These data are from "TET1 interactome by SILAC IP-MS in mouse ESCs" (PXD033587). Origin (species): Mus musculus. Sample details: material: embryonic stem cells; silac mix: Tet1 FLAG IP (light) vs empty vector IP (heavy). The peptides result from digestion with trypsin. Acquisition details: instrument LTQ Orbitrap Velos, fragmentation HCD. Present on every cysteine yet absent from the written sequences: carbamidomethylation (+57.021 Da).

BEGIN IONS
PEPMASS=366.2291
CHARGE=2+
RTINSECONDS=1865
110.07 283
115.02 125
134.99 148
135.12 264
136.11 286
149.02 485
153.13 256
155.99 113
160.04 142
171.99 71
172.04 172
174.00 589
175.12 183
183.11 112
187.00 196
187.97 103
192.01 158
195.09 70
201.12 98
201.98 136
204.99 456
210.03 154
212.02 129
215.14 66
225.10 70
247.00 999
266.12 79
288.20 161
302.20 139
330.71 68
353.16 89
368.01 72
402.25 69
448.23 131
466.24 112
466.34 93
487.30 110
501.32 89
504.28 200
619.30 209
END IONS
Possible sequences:
* AGHSLIK(+6.02) (very high)
Modifications: a heavy SILAC label on K7 | Elemental formula: C26[13C]6H56N10O9 | Intensity explained: 24% | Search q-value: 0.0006 | Protein match: Unconventional myosin-Ib (Myo1b, P46735) | Protein's organism: Mus musculus | Residues whose order the peaks leave open: none
Peak labels: 110.07 (immonium H), 135.12 (y1-H2O), 136.11 (y1-NH3), 153.13 (y1), 266.12 (b3), 302.20 (y5²⁺), 330.71 (y6²⁺), 353.16 (b4), 448.23 (b5-H2O), 466.24 (b5), 466.34 (y4)